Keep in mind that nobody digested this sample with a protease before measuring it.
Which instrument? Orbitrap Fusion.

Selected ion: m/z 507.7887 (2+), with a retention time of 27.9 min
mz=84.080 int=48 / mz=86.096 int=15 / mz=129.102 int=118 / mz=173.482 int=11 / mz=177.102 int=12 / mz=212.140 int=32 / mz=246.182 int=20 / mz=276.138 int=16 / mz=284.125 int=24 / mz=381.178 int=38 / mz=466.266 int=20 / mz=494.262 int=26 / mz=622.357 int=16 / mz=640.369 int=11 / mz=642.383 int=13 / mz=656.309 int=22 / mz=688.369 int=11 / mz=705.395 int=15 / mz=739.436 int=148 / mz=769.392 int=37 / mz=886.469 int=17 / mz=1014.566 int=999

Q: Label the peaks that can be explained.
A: 246.182 y2+ +KV | 642.383 y6+ | 739.436 y7+ +P | 886.469 y8+ +M[Oxidation] | 276.138 b2+ +KM[Oxidation] | 656.309 b6+ | 769.392 b7+ +I | 212.140 b2-CH4SO+ | 705.395 b7-CH4SO+ | 1014.566 parent+ | 84.080 immonium K-NH3 | 86.096 immonium L/I

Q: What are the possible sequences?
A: KM[Oxidation]PPGEIKV (confidence 99%)

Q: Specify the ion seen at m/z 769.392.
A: m/z 769.392 represents b7+, namely the first 7 residues (KMPPGEI), charge 1+.

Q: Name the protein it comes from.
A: NADH dehydrogenase [ubiquinone] iron-sulfur protein 2, mitochondrial (NDUFS2, O75306), residues 350 to 358.

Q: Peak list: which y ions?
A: y2, y6, y7 and y8.